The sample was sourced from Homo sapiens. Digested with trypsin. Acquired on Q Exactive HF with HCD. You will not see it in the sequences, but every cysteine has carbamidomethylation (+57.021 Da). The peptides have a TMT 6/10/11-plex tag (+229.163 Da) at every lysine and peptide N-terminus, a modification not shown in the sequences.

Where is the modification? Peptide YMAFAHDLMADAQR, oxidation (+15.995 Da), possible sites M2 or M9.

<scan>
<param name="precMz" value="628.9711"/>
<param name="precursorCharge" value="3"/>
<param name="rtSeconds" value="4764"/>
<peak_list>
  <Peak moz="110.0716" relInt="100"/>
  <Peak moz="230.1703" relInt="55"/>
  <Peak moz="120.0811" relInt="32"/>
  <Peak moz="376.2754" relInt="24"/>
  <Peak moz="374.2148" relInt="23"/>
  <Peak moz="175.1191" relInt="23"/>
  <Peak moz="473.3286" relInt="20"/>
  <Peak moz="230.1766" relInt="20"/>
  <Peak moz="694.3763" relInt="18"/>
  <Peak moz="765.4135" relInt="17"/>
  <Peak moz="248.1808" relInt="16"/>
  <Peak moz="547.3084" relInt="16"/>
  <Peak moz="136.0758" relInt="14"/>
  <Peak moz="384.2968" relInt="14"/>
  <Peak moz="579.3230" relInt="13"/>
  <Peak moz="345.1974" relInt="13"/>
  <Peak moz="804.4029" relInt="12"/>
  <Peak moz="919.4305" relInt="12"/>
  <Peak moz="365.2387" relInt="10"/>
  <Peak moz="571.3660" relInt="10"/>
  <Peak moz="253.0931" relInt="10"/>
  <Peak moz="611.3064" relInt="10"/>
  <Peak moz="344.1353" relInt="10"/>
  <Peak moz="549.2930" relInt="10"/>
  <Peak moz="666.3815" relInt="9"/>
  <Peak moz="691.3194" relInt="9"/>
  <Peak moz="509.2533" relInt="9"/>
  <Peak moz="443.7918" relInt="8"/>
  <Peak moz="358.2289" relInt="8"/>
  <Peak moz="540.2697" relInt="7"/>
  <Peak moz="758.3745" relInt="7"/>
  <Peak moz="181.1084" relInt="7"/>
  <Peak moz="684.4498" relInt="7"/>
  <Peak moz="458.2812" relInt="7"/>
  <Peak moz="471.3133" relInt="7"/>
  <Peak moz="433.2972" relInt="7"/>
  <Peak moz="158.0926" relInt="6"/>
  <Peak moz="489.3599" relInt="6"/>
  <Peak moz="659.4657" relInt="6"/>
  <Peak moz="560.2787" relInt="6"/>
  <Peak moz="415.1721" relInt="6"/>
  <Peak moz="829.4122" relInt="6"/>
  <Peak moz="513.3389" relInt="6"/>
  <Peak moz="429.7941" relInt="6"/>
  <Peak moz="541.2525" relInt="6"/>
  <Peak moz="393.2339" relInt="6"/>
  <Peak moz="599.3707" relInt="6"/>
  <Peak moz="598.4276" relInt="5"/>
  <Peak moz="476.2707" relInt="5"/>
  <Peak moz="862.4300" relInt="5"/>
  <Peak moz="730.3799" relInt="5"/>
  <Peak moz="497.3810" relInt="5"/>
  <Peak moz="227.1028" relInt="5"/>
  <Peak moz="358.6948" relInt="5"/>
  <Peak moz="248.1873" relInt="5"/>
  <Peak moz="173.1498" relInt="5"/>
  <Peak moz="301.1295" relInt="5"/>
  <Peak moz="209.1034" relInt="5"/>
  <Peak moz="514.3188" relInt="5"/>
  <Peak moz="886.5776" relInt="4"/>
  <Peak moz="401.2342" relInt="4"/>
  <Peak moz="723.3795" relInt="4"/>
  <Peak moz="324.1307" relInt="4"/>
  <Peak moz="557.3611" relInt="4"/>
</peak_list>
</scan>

The modified site is M2, giving YM[Oxidation]AFAHDLMADAQR. Fits M2, not M9: b3 at 611.3064, y7 at 804.4029 and y8 at 919.4305.

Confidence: 99%
Fragment matches:
mz,ion
110.0716,imm H
120.0811,imm F
136.0758,imm Y
158.0926,y1-NH3
175.1191,y1
230.1703,tag ion
324.1307,internal AHD
365.2387,a1
374.2148,y3
393.2339,b1
476.2707,b2-CH4SO
540.2697,b2
541.2525,b7 2+
547.3084,b3-CH4SO
560.2787,y5
611.3064,b3
691.3194,y6
694.3763,b4-CH4SO
730.3799,a4
758.3745,b4
765.4135,b5-CH4SO
804.4029,y7
829.4122,b5
919.4305,y8